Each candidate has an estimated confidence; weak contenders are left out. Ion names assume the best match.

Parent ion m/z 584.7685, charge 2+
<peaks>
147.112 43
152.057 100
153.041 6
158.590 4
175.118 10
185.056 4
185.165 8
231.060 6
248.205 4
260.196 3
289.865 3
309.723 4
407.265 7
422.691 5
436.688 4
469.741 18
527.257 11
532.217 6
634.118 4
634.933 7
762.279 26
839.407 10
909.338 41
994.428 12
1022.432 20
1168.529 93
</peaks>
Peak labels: nothing assigned
Sequences that fit: no peptide assigned

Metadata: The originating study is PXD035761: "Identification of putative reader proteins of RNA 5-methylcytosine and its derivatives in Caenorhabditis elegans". The sample comes from Caenorhabditis elegans. Sample details: material: whole worm lysate, RNA bait pulldown; time: gravid adult; medium: NGM plates with E. coli HB101. Digestion was done with trypsin. Acquired on Q Exactive. Fragments with a clear isotope pattern were recalculated as singly charged ions.